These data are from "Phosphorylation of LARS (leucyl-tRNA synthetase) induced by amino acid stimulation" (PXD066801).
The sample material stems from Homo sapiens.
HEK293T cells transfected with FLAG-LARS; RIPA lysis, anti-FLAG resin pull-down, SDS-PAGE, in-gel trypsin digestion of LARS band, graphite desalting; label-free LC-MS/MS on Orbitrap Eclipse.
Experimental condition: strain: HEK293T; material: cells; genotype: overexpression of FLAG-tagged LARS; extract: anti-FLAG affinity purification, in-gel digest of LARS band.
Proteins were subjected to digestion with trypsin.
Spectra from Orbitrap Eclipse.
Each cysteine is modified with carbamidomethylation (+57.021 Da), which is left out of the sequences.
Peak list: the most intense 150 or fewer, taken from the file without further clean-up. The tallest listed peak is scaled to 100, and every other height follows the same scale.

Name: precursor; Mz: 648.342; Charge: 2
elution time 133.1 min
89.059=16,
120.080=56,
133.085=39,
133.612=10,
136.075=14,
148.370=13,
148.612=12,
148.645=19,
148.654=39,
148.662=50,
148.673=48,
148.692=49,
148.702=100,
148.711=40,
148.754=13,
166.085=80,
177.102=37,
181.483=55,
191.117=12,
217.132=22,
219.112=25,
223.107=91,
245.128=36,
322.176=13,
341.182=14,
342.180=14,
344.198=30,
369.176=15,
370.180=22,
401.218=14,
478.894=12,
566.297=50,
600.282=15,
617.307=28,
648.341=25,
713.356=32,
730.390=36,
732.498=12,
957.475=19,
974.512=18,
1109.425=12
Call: AFVGNQLPFVGF (0.99)
PTMs: none | Elemental formula: C64H90N14O15 | Calculated monoisotopic mass: 1294.6710 Da | Share of listed intensity explained: 43% | Backbone bonds with an ion: 6 of 11 | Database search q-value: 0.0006 | Protein: Rho-associated protein kinase 1 (ROCK1, Q13464) | Protein positions: 386-397 | Organism: Homo sapiens | Neutral mass: 1294.669 Da | Termini: one end was not made by the enzyme
Matched peaks:
120.080 immonium F
166.085 y1
191.117 a2
219.112 b2
223.107 y2
322.176 y3
344.198 int. PFV
401.218 int. PFVG
566.297 y5
600.282 b6-NH3
617.307 b6
648.341 precursor²⁺
713.356 b7-NH3
730.390 b7
957.475 b9-NH3
974.512 b9